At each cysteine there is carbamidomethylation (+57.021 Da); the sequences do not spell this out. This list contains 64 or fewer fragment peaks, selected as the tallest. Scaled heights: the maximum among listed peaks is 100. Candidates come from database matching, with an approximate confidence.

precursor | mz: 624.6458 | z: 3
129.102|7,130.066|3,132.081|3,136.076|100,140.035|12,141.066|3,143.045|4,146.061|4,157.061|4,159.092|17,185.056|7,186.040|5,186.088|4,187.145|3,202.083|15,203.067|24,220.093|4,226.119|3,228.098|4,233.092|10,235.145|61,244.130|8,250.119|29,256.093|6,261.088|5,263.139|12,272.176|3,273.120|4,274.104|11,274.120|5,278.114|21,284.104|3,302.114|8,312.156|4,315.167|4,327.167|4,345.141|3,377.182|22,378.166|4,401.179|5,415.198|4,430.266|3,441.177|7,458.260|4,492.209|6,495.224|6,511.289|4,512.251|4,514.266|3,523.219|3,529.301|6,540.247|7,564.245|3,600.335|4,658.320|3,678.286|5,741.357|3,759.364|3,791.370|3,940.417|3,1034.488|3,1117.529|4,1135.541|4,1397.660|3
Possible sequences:
1) VYNYVDWIKDTIAANS [90%]
Formula: C86H126N20O27
Calculated monoisotopic mass: 1870.9101 Da
Error: +2.9 ppm
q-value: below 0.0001
Neutral mass: 1870.916 Da
Order not fixed by the main ion series: V1-Y2, V5-W7, I8-A14, N15-S16
Fragment annotation:
mz,ion
220.093,y_2
263.139,b_2
377.182,b_3
540.247,b_4
940.417,b_7
202.083,y_2-H2O
203.067,y_2-NH3
273.120,y_3-H2O
274.104,y_3-NH3
345.141,y_4-NH3
523.219,b_4-NH3
235.145,a_2
512.251,a_4
186.088,internal AN
244.130,internal KD
250.119,internal YN-CO
274.120,internal DW-CO
278.114,internal YN
302.114,internal DW
378.166,internal YVD
401.179,internal VDW
415.198,internal DWI
441.177,internal YNY
458.260,internal IKDT
492.209,internal NYVD
514.266,internal VDWI
564.245,internal YVDW
136.076,imm(Y)
159.092,imm(W)

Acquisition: The sample originates from Homo sapiens. Conditions of this sample: strain: MDA-MB-231; material: conditioned medium (secretome); health: breast cancer; time: 48 h conditioning. Proteins were proteolysed with trypsin. Acquisition was done on Q Exactive HF.